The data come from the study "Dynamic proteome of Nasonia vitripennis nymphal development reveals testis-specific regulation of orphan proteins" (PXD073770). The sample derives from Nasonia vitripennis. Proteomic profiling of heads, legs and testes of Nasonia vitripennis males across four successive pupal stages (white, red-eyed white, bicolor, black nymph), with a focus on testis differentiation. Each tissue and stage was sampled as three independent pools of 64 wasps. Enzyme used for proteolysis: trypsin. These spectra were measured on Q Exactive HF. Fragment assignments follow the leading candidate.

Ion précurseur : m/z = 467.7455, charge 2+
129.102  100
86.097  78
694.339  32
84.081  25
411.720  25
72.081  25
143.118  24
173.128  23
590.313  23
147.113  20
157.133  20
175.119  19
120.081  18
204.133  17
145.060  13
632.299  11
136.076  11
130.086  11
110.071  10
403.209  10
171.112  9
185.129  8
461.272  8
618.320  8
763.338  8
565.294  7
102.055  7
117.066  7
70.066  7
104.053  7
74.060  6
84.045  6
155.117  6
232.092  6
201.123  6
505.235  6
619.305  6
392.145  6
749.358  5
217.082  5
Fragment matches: 147.113 y1 | 461.272 y4 | 590.313 y5 | 145.060 b2 | 232.092 b3 | 129.102 y1-H2O | 130.086 y1-NH3 | 117.066 a2 | 84.045 immonium E-H2O | 84.081 immonium K-NH3 | 86.097 immonium L/I | 102.055 immonium E
Putative peptide: SGSIESNLK, probability 99%
Calculated mass: 933.4767 Da
Precursor error: -0.3 ppm
Matched intensity: 47%
Bonds covered: 5 of 8
From protein: Retinoid-inducible serine carboxypeptidase (A0A7M7Q0L0)
Neutral mass: 933.476 Da